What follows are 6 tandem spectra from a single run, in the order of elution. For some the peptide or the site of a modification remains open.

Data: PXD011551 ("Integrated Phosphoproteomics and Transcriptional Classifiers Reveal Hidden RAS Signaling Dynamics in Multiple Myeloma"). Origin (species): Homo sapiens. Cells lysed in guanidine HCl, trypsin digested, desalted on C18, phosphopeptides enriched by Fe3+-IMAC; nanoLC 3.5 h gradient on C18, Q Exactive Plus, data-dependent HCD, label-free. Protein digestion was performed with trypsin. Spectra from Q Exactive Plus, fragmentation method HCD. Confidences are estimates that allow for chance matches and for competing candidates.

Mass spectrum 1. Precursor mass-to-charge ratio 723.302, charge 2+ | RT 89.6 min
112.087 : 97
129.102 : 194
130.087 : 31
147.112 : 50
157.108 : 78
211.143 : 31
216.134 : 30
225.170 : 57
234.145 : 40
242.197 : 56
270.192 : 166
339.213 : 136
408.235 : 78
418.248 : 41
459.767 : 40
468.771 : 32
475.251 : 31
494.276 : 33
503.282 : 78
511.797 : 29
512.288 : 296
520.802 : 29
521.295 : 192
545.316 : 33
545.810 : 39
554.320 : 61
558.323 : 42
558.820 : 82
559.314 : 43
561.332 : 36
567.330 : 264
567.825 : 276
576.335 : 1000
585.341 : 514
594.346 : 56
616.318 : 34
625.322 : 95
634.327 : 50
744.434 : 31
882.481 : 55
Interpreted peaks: y1 = 147.112; y2 = 234.145; b2 = 270.192; y1-18 = 129.102; y1-17 = 130.087; y2-18 = 216.134; y5-98 = 475.251; y7-98 = 744.434; b3-98 = 339.213; a2 = 242.197; Imm-R-17 = 112.087
Best match: RLS[Phospho]S[Phospho]LRAS[Phospho]TSK (unlikely); or RLS[Phospho]S[Phospho]LRAST[Phospho]SK (unlikely)

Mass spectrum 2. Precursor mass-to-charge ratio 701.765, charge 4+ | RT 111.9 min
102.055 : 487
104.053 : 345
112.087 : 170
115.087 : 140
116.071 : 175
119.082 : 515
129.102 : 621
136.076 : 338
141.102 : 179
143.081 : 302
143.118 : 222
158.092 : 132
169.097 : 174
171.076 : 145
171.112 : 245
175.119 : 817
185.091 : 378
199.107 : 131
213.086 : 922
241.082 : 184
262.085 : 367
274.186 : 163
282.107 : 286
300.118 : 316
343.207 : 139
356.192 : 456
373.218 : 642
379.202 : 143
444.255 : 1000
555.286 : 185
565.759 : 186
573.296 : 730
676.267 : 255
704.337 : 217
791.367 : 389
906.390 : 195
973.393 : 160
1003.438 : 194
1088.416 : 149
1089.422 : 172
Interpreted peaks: y1 = 175.119; y3 = 373.218; y4 = 444.255; y5 = 573.296; y6 = 704.337; y7 = 791.367; y8 = 906.390; y9 = 1003.438; b2 = 262.085; b5 = 676.267; b8 = 973.393; b9 = 1088.416; y1-17 = 158.092; y3-17 = 356.192; y5-18 = 555.286; internal PA-28 = 141.102; internal PA = 169.097; internal PT-28 = 171.112; internal DP-28 = 185.091; internal PT = 199.107; internal DP = 213.086; internal PDS-18 = 282.107; internal PDS = 300.118; Imm-E = 102.055; Imm-M = 104.053; Imm-R-17 = 112.087; b9 iso1 = 1089.422
Best match: TC[Carbamidomethyl]EERPAEDGS[Phospho]DEEDPDSMEAPTR selected as M+1 (confident)
PTMs: carbamidomethylation on C2 and phosphorylation on S11
Formula: C105H164N31O53PS2
Explained intensity: 75%
Bonds covered: 12 of 23
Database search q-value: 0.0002
Source protein: WD repeat-containing protein 55 (WDR55, Q9H6Y2)

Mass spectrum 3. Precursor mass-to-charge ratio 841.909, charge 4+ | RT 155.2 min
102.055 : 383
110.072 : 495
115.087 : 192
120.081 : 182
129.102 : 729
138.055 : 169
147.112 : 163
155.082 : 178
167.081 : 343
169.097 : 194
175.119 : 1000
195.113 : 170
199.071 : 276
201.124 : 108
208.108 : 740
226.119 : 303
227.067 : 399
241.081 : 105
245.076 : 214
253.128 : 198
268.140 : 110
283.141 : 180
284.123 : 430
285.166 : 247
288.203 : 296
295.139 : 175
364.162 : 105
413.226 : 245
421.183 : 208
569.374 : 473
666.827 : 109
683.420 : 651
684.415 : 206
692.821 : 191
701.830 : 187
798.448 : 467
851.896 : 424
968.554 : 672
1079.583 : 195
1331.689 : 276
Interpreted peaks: y1 = 175.119; y2 = 288.203; y5 = 569.374; y6 = 683.420; y7 = 798.448; y9 = 968.554; b2 = 285.166; b3 = 413.226; b12^2 = 666.827; b16^2 = 851.896; y10-17 = 1079.583; b2-17 = 268.140; b13-17^2 = 701.830; internal PG = 155.082; internal PA = 169.097; internal PP = 195.113; internal QP = 226.119; internal PQG = 283.141; internal PGE = 284.123; Imm-E = 102.055; Imm-H = 110.072
Best match: QRQPPGTQQSHSSPGEITSS[Phospho]PQGLDNPALLR selected as M+1 (possible); or QRQPPGTQQSHSSPGEITS[Phospho]SPQGLDNPALLR selected as M+1 (unlikely); or QRQPPGTQQSHSSPGEIT[Phospho]SSPQGLDNPALLR selected as M+1 (unlikely)
Source protein: Protein DDI1 homolog 2 (DDI2, Q5TDH0)

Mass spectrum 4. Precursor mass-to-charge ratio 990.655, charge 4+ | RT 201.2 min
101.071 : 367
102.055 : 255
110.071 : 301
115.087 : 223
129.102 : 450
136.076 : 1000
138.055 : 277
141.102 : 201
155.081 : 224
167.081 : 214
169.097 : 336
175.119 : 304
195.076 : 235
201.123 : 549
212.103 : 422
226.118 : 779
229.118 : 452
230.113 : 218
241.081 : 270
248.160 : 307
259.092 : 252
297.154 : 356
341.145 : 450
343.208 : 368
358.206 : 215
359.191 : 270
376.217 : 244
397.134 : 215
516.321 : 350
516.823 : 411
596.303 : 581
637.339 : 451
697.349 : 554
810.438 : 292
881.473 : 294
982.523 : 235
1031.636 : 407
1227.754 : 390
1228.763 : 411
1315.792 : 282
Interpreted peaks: y2 = 248.160; y3 = 376.217; y5 = 596.303; y6 = 697.349; y7 = 810.438; y8 = 881.473; y9 = 982.523; y1-18 = 129.102; y3-18 = 358.206; y3-17 = 359.191; b2-17 = 169.097; b3-18 = 297.154; Imm-Q = 101.071; Imm-E = 102.055; Imm-Y = 136.076
Best match: KGELMENDQDAM[Oxidation]EYS[Phospho]S[Phospho]EEEEVDLQTALTGYQTK selected as M+2 (unlikely); or KGELMENDQDAM[Oxidation]EY[Phospho]S[Phospho]SEEEEVDLQTALTGYQTK selected as M+2 (unlikely); or KGELMENDQDAM[Oxidation]EY[Phospho]SS[Phospho]EEEEVDLQTALTGYQTK selected as M+2 (unlikely)

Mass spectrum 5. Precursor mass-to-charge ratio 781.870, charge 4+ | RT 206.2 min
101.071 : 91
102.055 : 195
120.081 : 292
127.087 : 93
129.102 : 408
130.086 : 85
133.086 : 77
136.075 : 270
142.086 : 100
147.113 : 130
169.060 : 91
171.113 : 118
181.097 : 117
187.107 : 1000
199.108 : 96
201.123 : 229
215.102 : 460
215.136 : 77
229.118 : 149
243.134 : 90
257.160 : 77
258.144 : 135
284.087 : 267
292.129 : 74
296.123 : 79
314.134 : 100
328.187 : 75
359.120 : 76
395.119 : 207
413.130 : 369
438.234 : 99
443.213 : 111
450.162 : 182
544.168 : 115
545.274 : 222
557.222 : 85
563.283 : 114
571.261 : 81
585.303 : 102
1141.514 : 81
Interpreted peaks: y1 = 147.113; y3 = 438.234; y4 = 585.303; y9 = 1141.514; y9^2 = 571.261; b2 = 215.102; b3 = 328.187; b4 = 443.213; y1-18 = 129.102; y1-17 = 130.086; y2-18 = 257.160; y2-17 = 258.144; a2 = 187.107; internal PT-28 = 171.113; internal PT-18 = 181.097; internal PT = 199.108; internal TV = 201.123; internal LD = 229.118; internal IE = 243.134; internal YQ = 292.129; internal PTD-18 = 296.123; internal PTD = 314.134; internal DQD = 359.120; internal PTDQD = 557.222; Imm-Q = 101.071; Imm-E = 102.055; Imm-F = 120.081; Imm-Y = 136.075
Best match: DVLDIEQFS[Phospho]TVKGVELEPTDQDFYQK selected as M+1 (possible); or DVLDIEQFST[Phospho]VKGVELEPTDQDFYQK selected as M+1 (unlikely)
Source protein: G protein-coupled receptor kinase 6 (GRK6, P43250)

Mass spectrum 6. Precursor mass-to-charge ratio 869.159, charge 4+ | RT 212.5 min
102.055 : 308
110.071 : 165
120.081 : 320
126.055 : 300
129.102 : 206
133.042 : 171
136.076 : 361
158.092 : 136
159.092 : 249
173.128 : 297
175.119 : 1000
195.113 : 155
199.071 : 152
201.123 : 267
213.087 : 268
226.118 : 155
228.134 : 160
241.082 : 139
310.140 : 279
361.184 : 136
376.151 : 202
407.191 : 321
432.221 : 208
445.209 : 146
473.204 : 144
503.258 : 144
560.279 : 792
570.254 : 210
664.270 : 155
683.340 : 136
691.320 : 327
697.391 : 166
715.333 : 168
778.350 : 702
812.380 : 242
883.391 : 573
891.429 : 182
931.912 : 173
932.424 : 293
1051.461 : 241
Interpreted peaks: y1 = 175.119; y3 = 361.184; y4 = 432.221; y5 = 503.258; y6 = 560.279; y7 = 691.320; y8 = 778.350; y9 = 891.429; y10 = 1051.461; y16^2 = 883.391; y17^2 = 931.912; b2 = 201.123; y1-17 = 158.092; b6-18 = 664.270; b7-98 = 697.391; a2 = 173.128; internal PP = 195.113; internal PD = 213.087; internal NL = 228.134; internal PPD = 310.140; internal PDY = 376.151; internal PPPD = 407.191; internal PPDY = 473.204; internal PPPDY = 570.254; internal PPPDYL = 683.340; internal PPDYLE = 715.333; Imm-E = 102.055; Imm-C(cam) = 133.042; Imm-Y = 136.076
Best match: SIS[Phospho]TVNLSENSSVVIPPPDYLEC[Carbamidomethyl]LSMGAAADR selected as M+1 (possible); or SIST[Phospho]VNLSENSSVVIPPPDYLEC[Carbamidomethyl]LSMGAAADR selected as M+1 (unlikely)